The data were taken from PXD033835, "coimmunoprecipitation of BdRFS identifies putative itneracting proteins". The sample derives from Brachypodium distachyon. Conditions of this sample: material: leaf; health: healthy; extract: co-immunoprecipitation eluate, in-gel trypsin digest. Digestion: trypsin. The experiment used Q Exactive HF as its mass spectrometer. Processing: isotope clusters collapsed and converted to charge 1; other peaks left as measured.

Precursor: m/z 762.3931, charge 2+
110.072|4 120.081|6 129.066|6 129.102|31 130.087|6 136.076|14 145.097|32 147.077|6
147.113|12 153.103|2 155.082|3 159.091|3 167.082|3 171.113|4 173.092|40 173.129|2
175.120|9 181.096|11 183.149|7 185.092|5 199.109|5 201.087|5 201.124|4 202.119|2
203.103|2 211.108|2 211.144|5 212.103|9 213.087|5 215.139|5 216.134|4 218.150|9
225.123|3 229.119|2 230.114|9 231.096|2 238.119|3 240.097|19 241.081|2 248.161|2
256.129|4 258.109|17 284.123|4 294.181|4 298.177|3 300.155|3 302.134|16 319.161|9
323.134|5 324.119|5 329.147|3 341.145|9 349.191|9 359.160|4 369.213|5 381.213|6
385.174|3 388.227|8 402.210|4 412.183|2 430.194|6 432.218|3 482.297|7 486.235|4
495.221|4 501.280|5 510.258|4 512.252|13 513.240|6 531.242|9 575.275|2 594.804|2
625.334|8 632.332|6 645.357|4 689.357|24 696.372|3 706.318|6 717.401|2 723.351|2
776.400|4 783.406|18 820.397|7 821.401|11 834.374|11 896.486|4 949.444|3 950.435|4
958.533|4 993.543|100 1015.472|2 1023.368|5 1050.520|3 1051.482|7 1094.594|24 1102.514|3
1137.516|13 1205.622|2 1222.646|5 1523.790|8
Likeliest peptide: TAEQTPLSALYMAK [near certain, 99%]
PTMs: none; Chemical formula: C67H110N16O22S; Calculated monoisotopic mass: 1522.7701 Da; Protein: Aldehyde dehydrogenase domain-containing protein (LOC100833155, I1GZ41); Residues: 240-253; Measured neutral mass: 1522.772 Da; Order taken from the database: T1-A2
Fragment annotation:
y(9)	993.543
b(2)	173.092
a(2)	145.097
y(1)-H2O	129.102
y(10)	1094.594
int(EQ-H2O)	240.097
y(7)	783.406
int(EQ)	258.109
b(3)	302.134
imm(Y)	136.076
y(4)	512.252
y(1)	147.113
int(TP-H2O)	181.096
int(QT-H2O)	212.103
int(QT)	230.114
y(3)	349.191
y(2)	218.150
b(5)	531.242
y(5)	625.334
int(PL-CO)	183.149
int(PLSAL)	482.297
y(1)-NH3	130.087
b(4)	430.194
int(TP)	199.109
int(PLSA)	369.213
int(AE)	201.087
y(11)	1222.646
int(PL)	211.144
y(2)-NH3	201.124
b(3)-H2O	284.123
int(TP-CO)	171.113
int(PLSALY)	645.357
y(8)	896.486
y(4)-NH3	495.221
b(2)-H2O	155.082
int(AEQ)	329.147
y(6)	696.372
int(PLS)	298.177
int(QT-CO)	202.119
b(4)-H2O	412.183
y(11)-NH3	1205.622